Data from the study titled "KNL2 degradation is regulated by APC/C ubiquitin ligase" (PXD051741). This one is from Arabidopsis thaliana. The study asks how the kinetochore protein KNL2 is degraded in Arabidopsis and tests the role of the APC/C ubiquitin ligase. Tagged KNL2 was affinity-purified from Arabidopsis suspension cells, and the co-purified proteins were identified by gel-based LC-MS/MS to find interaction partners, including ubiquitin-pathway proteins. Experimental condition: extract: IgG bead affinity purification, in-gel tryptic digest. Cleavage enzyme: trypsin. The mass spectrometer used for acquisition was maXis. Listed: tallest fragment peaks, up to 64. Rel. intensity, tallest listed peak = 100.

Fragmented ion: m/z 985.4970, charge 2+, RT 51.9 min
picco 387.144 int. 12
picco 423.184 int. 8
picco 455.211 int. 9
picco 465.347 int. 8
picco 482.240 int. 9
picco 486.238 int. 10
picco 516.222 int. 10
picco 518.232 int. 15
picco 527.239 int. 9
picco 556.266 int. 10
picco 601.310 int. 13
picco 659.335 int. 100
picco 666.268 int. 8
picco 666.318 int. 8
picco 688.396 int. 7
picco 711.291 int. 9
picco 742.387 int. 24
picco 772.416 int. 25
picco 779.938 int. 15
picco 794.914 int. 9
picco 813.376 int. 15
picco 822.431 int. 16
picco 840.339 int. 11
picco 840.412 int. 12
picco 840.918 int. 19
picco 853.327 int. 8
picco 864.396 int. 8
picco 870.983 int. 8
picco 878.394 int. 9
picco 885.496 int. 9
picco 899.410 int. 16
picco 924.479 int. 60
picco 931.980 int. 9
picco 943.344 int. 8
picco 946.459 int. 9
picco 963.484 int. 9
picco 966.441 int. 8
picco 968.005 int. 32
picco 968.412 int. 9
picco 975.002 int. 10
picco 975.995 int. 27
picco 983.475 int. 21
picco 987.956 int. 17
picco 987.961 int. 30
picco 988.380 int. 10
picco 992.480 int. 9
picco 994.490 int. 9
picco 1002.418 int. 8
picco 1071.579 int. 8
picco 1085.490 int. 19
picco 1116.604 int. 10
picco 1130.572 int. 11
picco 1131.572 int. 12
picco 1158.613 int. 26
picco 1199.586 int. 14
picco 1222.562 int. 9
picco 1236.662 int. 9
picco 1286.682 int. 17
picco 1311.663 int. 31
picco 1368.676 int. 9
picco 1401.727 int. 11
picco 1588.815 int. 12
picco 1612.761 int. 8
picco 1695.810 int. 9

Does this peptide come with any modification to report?
None to report.

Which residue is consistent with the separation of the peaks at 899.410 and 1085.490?
The spacing of 186.080 matches tryptophan (W), whose residue mass is 186.079.

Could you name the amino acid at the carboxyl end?
Lysine, symbol K.

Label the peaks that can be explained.
659.34: y6
772.42: y7 +L
885.50: y8 +L
1071.58: y9 +W
1158.61: y10 +S
1286.68: y11 +Q
455.21: b4
556.27: b5 +T
899.41: b8 +QQS
1085.49: b9 +W
1311.66: b11 +LL
1368.68: b12 +G
1695.81: b15 +PTE
666.32: b6-H2O

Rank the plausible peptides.
PLDETQQSWLLGPTEQK
Probability correct: 0.99

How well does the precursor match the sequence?
We calculate m/z 985.4969, so the error is +0.1 ppm.

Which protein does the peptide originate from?
Endoglucanase 25 (KOR, Q38890), residues 39 to 55; the same sequence is also encoded elsewhere (other genes: 1).

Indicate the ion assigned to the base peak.
m/z 659.335 is due to y6, that is, the last 6 residues (GPTEQK), charge 1+.

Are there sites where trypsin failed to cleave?
Count: 0.